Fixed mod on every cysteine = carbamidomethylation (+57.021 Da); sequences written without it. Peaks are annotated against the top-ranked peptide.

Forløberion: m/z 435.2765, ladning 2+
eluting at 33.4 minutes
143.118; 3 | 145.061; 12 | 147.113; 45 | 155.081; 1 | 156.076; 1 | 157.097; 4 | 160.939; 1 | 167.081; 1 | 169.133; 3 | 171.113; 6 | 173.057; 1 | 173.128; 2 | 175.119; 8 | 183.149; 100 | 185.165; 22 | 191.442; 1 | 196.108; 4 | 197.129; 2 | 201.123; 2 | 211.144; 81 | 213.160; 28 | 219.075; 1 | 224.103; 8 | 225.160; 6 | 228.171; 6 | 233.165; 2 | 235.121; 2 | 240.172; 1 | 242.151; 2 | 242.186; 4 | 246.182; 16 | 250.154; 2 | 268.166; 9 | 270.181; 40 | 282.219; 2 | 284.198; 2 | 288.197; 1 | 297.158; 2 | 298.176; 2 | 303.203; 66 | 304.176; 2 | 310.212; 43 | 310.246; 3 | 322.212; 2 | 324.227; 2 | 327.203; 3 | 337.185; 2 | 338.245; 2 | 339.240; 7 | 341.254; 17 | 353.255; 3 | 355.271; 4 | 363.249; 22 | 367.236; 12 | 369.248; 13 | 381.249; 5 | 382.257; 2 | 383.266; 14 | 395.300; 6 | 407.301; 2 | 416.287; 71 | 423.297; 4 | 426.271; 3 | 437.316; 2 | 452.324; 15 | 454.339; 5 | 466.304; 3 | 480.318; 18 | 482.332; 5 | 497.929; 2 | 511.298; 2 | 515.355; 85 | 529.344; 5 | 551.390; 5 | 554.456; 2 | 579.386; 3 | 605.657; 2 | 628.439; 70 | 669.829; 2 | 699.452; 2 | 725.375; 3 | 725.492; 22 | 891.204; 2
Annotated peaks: 143.12 [internal-IG-CO]; 145.06 [b2]; 147.11 [y1]; 157.10 [internal-GV]; 171.11 [internal-IG]; 183.15 [internal-PL-CO]; 185.17 [internal-LV-CO]; 211.14 [internal-PL]; 213.16 [internal-LV]; 224.10 [b3-H2O]; 228.17 [y2-H2O]; 246.18 [y2]; 270.18 [internal-VIG]; 298.18 [internal-SPL]; 303.20 [y3]; 310.21 [internal-PLV]; 337.19 [b4-H2O]; 363.25 [y7++]; 369.25 [internal-VIGV]; 383.27 [internal-LVIG]; 416.29 [y4]; 423.30 [internal-PLVI]; 426.27 [prec-H2O++]; 480.32 [internal-PLVIG]; 515.36 [y5]; 579.39 [internal-PLVIGV]; 628.44 [y6]; 725.49 [y7]
Best match: GSPLVIGVK (prob. 99%)
Bond coverage: 7 of 8; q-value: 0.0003; Measured neutral mass: 868.538 Da

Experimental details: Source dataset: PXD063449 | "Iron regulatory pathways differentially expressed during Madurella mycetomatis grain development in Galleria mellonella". The sample was sourced from Madurella mycetomatis. The proteins were cleaved with trypsin. MS instrument: Q Exactive | fragmentation: HCD.